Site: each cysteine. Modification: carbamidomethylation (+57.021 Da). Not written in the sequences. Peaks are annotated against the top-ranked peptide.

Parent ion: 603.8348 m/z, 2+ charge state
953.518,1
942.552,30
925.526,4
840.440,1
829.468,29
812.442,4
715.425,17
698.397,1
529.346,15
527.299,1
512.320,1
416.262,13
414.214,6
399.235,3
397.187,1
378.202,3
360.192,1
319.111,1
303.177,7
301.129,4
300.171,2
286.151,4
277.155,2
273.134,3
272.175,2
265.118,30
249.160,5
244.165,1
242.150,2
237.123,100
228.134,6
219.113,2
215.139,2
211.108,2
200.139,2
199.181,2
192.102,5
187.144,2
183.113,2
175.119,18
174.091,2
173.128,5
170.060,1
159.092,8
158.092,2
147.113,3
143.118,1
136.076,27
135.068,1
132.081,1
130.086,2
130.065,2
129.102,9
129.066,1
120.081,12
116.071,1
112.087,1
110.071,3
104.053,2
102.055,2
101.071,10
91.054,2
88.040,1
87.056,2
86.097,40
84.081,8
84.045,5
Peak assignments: 175.119 = y1 +R | 303.177 = y2 +Q | 416.262 = y3 +L | 529.346 = y4 +L | 715.425 = y5 +W | 829.468 = y6 +N | 942.552 = y7 +L | 265.118 = b2 +TY | 378.202 = b3 +L | 158.092 = y1-NH3 | 286.151 = y2-NH3 | 399.235 = y3-NH3 | 512.320 = y4-NH3 | 698.397 = y5-NH3 | 812.442 = y6-NH3 | 925.526 = y7-NH3 | 360.192 = b3-H2O | 237.123 = a2 | 200.139 = internal-LN-CO | 228.134 = internal-LN | 242.150 = internal-LQ | 249.160 = internal-YL-CO | 272.175 = internal-WL-CO | 273.134 = internal-NW-CO | 277.155 = internal-YL | 300.171 = internal-WL | 301.129 = internal-NW | 414.214 = internal-LNW | 527.299 = internal-LNWL | 84.045 = immonium Q-NH3 | 86.097 = immonium L/I | 87.056 = immonium N | 101.071 = immonium Q | 112.087 = immonium R-NH3 | 136.076 = immonium Y | 159.092 = immonium W
Best match: TYLNWLLQR (prob. 90%)
Modified residues: none
Chemical formula: C57H87N15O14
Theoretical neutral mass: 1205.6557 Da
Error: -0.5 ppm
Cleavages seen: 7 of 8
Neutral mass: 1205.655 Da
Order not shown by the fragments: T1-Y2

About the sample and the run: The proteins were cleaved with trypsin. Instrument used: Q Exactive.